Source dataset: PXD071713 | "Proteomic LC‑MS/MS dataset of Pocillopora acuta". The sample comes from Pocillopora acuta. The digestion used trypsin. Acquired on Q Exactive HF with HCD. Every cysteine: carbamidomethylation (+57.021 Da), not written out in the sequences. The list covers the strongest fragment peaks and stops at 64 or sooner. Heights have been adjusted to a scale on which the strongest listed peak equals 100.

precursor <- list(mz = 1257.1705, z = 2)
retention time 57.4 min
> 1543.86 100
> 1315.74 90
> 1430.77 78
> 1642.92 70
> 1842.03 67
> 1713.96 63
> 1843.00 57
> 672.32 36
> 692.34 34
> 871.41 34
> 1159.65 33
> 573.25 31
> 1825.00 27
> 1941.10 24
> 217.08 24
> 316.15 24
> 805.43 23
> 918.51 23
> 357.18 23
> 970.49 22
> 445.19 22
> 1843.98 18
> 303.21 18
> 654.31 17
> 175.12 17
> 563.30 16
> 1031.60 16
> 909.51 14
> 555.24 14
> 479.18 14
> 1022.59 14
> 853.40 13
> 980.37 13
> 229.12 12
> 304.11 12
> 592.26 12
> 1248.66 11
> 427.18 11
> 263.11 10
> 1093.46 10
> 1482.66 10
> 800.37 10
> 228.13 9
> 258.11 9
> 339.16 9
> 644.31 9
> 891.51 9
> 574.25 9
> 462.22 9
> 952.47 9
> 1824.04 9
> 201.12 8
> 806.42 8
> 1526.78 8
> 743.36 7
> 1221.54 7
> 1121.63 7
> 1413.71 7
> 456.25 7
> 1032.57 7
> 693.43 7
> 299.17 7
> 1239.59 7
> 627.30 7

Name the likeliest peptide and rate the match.
SEVEQVQAVIDGVQLLIEMEKR [0.99]

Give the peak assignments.
mz,ion
175.12,y1
201.12,int(EV-CO)
217.08,b2
228.13,int(QV)
229.12,int(EV)
299.17,int(VQA)
303.21,y2
316.15,b3
357.18,int(VEQ)
427.18,b4-H2O
445.19,b4
456.25,int(VEQV)
555.24,b5-H2O
563.30,y4
573.25,b5
654.31,b6-H2O
672.32,b6
692.34,y5
800.37,b7
805.43,y6
853.40,b8-H2O
871.41,b8
918.51,y7
952.47,b9-H2O
970.49,b9
1031.60,y8
1159.65,y9
1248.66,precursor-NH3++
1315.74,y11
1430.77,y12
1543.86,y13
1642.92,y14
1713.96,y15
1825.00,y16-NH3
1842.03,y16
1941.10,y17

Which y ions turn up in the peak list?
y1, y2, y4, y5, y6, y7, y8, y9, y11, y12, y13, y14, y15, y16 and y17.